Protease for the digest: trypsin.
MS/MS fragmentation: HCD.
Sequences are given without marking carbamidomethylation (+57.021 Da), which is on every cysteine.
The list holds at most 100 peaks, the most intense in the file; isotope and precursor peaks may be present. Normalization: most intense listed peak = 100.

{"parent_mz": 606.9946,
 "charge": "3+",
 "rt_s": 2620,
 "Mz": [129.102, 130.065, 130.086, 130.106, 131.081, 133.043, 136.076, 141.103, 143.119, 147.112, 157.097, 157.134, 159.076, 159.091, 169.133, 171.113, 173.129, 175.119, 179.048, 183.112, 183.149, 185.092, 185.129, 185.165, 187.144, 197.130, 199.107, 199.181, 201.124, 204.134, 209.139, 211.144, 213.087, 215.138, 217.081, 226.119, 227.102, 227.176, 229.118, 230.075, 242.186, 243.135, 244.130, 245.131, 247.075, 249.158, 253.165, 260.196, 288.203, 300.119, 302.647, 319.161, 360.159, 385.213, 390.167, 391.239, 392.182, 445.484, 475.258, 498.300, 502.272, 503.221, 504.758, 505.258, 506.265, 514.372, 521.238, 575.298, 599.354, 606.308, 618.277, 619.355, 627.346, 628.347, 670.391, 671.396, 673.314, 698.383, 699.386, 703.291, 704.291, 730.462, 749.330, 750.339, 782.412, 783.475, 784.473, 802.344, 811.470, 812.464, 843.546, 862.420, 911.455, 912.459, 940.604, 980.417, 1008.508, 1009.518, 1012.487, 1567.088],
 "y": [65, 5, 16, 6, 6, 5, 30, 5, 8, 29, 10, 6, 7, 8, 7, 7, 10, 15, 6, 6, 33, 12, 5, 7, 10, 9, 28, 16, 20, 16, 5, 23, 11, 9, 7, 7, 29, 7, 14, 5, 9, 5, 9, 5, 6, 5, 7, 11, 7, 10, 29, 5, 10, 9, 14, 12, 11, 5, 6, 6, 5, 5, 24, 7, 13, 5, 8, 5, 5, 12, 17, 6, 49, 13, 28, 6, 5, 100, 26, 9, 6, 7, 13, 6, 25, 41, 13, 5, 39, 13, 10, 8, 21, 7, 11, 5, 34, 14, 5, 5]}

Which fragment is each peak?
y1 147.112
y2 260.196
y3 391.239
y4 506.265
y5 619.355
y6 782.412
y7 911.455
y8 1008.508
y8++ 504.758
b4 498.300
b5 627.346
b6 698.383
b7 811.470
y1-H2O 129.102
y1-NH3 130.086
y2-H2O 242.186
b2-NH3 253.165
a5 599.354
a6 670.391
a7 783.475
int LDM 360.159
int PEY 390.167
int YLD 392.182
int PEYLD 618.277
immonium Y 136.076
y1-H2O isotope 130.106
y8++ isotope 505.258
b5 isotope 628.347
a6 isotope 671.396
b6 isotope 699.386
a7 isotope 784.473
y7 isotope 912.459
y8 isotope 1009.518

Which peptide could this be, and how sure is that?
LRDLEALPEYLDMLK
Match probability: 99%

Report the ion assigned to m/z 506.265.
m/z 506.265 corresponds to y4, i.e. the last 4 residues (DMLK), charge 1+.